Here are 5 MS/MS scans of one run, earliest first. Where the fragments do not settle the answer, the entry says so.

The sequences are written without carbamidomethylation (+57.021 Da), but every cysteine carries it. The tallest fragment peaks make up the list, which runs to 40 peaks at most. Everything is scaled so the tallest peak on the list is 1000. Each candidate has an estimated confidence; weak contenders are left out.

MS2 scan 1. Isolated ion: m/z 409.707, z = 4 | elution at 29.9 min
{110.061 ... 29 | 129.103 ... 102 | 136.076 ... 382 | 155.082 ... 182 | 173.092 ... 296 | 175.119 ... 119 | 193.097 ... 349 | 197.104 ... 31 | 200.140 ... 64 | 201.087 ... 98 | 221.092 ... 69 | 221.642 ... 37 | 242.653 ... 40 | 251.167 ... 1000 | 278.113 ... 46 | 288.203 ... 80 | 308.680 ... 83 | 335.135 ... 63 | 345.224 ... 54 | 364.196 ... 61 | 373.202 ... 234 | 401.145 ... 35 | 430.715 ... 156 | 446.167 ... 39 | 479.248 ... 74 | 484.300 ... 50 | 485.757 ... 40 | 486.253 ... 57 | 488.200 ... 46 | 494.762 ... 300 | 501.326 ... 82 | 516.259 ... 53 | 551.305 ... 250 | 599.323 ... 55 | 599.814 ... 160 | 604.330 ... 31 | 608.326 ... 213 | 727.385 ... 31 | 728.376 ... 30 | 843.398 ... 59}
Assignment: AEGYNLKDEDGRLR
Estimated probability: 99%
Matched intensity: 87%; Precursor neutral mass: 1634.799 Da
Matched peaks: 136.076 Y immonium, 173.092 a2, 175.119 y1, 193.097 int(GY-28), 201.087 b2, 221.092 int(GY), 242.653 y4-17^2+, 251.167 y4^2+, 278.113 int(YN), 288.203 y2, 308.680 y5^2+, 335.135 int(GYN), 364.196 y6-18^2+, 373.202 y6^2+, 430.715 y7^2+, 479.248 y12^3+, 484.300 y4-17, 485.757 y8-18^2+, 486.253 y8-17^2+, 488.200 int(KDED), 494.762 y8^2+, 501.326 y4, 551.305 y9^2+, 599.323 y5-17, 599.814 y10-17^2+, 608.326 y10^2+, 727.385 y6-18, 728.376 y6-17, 843.398 y7-17

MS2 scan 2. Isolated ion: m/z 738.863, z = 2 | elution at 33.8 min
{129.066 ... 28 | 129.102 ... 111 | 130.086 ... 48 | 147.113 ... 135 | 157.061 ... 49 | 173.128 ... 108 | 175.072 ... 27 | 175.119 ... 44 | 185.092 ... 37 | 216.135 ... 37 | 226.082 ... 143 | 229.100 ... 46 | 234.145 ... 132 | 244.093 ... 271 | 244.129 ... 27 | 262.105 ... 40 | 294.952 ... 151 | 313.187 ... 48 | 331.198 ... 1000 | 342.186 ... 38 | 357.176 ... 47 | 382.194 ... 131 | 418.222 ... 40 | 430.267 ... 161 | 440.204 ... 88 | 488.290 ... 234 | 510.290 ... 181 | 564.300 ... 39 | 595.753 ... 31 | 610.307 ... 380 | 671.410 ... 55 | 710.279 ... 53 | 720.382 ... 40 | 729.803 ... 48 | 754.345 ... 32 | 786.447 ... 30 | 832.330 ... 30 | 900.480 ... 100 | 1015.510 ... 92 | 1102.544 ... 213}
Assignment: SSSLSDGGDAGLVPSK
Estimated probability: 99%
Matched intensity: 59%; Precursor neutral mass: 1475.711 Da
Matched peaks: 129.066 int(AG), 129.102 y1-18, 130.086 y1-17, 147.113 y1, 157.061 b2-18, 175.072 b2, 185.092 int(PS), 216.135 y2-18, 234.145 y2, 244.093 b3-18, 262.105 b3, 313.187 y3-18, 331.198 y3, 357.176 b4-18, 430.267 y4, 671.410 y7, 786.447 y8, 900.480 y10, 1015.510 y11, 1102.544 y12

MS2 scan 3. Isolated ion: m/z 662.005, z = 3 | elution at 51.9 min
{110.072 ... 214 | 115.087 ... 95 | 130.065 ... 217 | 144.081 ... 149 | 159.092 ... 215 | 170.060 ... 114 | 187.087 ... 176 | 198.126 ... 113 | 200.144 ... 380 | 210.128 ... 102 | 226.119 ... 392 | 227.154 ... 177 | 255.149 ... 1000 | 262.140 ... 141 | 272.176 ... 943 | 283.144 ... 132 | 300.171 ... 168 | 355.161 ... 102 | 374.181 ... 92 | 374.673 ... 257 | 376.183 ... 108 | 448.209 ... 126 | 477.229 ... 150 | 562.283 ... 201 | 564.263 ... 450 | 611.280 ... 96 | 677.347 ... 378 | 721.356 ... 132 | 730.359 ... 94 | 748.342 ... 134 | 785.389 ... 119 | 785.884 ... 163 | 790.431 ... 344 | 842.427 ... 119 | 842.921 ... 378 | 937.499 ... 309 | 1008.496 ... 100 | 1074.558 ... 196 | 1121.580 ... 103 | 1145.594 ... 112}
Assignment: WLPQQN(+0.98)AAHFLLSTNDK
Estimated probability: 50%
Other possibilities: WLPQQ(+0.98)NAAHFLLSTNDK - 35%; WLPQ(+0.98)QNAAHFLLSTNDK - 5%
Precursor neutral mass: 1982.993 Da
Matched peaks for the first candidate: 110.072 H immonium, 159.092 W immonium, 226.119 int(PQ), 262.140 y2, 272.176 a2, 300.171 b2, 376.183 y3, 477.229 y4, 562.283 y15^3+, 564.263 y5, 611.280 int(PQQN(+0.98)AA), 677.347 y6, 721.356 y13-18^2+, 730.359 y13^2+, 785.389 y14-18^2+, 785.884 y14-17^2+, 790.431 y7, 842.921 y15^2+, 937.499 y8, 1074.558 y9, 1145.594 y10

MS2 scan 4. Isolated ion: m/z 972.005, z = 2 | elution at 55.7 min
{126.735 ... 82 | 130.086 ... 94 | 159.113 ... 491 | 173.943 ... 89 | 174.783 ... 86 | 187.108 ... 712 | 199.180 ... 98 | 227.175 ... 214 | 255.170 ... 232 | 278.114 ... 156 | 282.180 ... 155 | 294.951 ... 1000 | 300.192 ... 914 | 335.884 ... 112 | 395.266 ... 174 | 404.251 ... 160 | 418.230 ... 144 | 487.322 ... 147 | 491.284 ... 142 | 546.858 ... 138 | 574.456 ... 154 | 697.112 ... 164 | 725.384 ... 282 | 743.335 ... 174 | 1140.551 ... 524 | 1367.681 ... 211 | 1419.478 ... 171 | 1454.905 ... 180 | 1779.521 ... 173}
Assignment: SVLLYNIN(+0.98)NSVSFSSAVK
Estimated probability: 45%
Other possibilities: SVLLYNINN(+0.98)SVSFSSAVK - 45%
Precursor neutral mass: 1941.995 Da
Matched peaks for the first candidate: 130.086 y1-17, 159.113 a2, 187.108 b2, 199.180 int(LL-28), 227.175 int(LL), 278.114 int(YN), 282.180 b3-18, 300.192 b3, 395.266 b4-18, 404.251 y4, 491.284 y5, 725.384 y7, 1140.551 y11, 1367.681 y13

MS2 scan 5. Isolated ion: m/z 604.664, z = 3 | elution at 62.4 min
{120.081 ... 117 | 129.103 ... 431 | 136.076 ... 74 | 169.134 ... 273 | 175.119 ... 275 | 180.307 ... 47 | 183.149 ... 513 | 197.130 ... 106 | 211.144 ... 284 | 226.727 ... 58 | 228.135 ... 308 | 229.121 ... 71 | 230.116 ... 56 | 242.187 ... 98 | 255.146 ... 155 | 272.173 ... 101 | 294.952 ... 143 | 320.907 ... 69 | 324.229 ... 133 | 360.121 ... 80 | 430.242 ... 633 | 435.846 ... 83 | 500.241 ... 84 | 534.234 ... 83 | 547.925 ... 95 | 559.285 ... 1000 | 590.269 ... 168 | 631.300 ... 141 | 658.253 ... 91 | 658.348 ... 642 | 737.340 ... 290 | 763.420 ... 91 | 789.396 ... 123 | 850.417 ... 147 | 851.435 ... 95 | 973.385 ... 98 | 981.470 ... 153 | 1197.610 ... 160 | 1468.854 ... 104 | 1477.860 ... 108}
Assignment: VPILKPM(+15.99)DLMVEASPR
Estimated probability: 98%
Matched intensity: 59%; Precursor neutral mass: 1810.970 Da
Matched peaks: 169.134 a2, 175.119 y1, 183.149 int(PI-28), 197.130 b2, 211.144 int(PI), 242.187 int(LK), 255.146 y2-17, 272.173 y2, 324.229 int(PIL), 360.121 int(PM(+15.99)D), 430.242 y4, 559.285 y5, 631.300 y11^2+, 658.348 y6, 789.396 y7

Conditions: Origin (species): Homo sapiens. The enzyme used for digestion was trypsin. Fragmentation: HCD.